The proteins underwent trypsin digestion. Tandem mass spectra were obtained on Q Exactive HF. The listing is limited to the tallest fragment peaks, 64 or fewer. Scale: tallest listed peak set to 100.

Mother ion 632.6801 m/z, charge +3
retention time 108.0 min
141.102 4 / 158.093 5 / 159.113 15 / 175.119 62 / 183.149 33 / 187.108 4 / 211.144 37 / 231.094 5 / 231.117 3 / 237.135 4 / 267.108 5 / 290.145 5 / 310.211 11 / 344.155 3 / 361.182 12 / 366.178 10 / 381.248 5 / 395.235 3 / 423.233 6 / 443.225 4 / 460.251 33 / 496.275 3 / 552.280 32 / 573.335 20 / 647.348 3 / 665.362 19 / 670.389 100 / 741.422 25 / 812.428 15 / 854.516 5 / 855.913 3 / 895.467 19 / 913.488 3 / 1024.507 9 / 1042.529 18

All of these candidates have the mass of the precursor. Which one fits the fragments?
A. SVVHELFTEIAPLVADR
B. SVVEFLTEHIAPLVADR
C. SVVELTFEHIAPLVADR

Option A.

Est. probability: 99%
Ions assigned: {"y1-NH3+": 158.09, "a2+": 159.11, "y1+": 175.12, "int. PL-CO": 183.15, "b2+": 187.11, "int. PL": 211.14, "int. VH": 237.14, "int. HE": 267.11, "y2+": 290.15, "int. PLV": 310.21, "y3-NH3+": 344.16, "y3+": 361.18, "int. VHE": 366.18, "int. APLV": 381.25, "b4+": 423.23, "y4-NH3+": 443.23, "y4+": 460.25, "int. PLVAD": 496.28, "b5+": 552.28, "y5+": 573.34, "b6-H2O+": 647.35, "b6+": 665.36, "y6+": 670.39, "y7+": 741.42, "b7+": 812.43, "y8+": 854.52, "b8-H2O+": 895.47, "b8+": 913.49, "b9-H2O+": 1024.51, "b9+": 1042.53}